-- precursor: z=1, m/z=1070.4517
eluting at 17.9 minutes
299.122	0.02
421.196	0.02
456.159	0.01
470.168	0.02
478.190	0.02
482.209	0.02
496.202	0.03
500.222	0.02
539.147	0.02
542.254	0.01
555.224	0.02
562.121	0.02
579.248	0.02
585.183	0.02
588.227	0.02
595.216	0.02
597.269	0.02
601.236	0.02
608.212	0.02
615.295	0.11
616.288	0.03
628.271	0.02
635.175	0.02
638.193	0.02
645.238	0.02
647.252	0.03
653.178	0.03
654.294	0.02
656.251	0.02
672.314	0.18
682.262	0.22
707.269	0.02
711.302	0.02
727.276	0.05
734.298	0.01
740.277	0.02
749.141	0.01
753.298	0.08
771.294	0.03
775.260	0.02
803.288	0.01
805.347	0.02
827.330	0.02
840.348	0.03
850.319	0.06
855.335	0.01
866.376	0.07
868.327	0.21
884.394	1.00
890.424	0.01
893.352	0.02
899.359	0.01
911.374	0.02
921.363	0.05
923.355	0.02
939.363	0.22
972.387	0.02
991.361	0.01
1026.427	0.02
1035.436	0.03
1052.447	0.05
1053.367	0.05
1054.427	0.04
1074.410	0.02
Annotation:
- 615.30: y6
- 672.31: y7
- 884.39: y9
- 682.26: b7
- 868.33: b9
- 939.36: b10
- 866.38: y9-H2O
- 850.32: b9-H2O
- 911.37: a10
- 1052.45: precursor-H2O
- 496.20: internal PDGPE
- 616.29: y6 isotope
Matches:
  GEPDGPEGEAL (very strong, 99%)
Modified residues: none
Backbone bonds with an ion: 6 of 10
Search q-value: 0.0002
Source protein: PDZ domain-containing protein 8 (PDZD8, Q8NEN9)
Position in protein: 172-182
Order not shown by the fragments: G1-E2, P3-D4, P6-E7, G8-E9

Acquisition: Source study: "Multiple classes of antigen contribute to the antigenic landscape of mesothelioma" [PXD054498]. The sample originates from Homo sapiens. Sample details: material: pleural effusion cells; clinical group: epithelioid malignant pleural mesothelioma; extract: HLA class I peptides (W6/32 immunoprecipitation). Prep note: protease digestion skipped. Instrument of acquisition: Bruker Daltonics timsTOF series.